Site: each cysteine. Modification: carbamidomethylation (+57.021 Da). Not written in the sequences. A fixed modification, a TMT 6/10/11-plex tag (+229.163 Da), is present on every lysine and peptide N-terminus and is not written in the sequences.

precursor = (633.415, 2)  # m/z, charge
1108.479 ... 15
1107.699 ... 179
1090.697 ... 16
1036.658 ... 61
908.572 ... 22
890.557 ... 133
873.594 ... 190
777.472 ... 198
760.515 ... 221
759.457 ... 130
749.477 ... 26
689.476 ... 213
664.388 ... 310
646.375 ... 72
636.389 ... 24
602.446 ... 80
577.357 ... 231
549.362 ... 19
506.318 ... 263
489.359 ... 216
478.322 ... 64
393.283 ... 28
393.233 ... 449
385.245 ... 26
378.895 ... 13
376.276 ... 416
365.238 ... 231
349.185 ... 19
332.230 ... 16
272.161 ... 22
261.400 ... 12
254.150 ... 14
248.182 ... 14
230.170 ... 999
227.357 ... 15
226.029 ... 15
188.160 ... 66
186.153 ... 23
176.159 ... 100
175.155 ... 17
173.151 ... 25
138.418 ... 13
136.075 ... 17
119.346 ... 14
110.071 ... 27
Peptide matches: {"YLASLIK": "very high, 99%"}
Elemental formula: C55[13C]8H106N10[15N]2O14
Calculated mass: 1264.8161 Da
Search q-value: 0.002
Protein: Aldehyde dehydrogenase X, mitochondrial (ALDH1B1, P30837)
Species: Homo sapiens
Precursor neutral mass: 1264.815 Da
Peptide ends: one end was not made by the enzyme
Order not fixed by the main ion series: none
Peak identities:
  376.276 y1
  489.359 y2
  602.446 y3
  689.476 y4
  760.515 y5
  873.594 y6
  393.233 b1
  506.318 b2
  577.357 b3
  664.388 b4
  777.472 b5
  890.557 b6
  646.375 b4-H2O
  759.457 b5-H2O
  365.238 a1
  478.322 a2
  549.362 a3
  636.389 a4
  749.477 a5
  254.150 LAS-H2O internal
  272.161 LAS internal
  385.245 LASL internal
  136.075 imm Y
  230.170 whole tag

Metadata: Sample from Homo sapiens. The protease here was trypsin.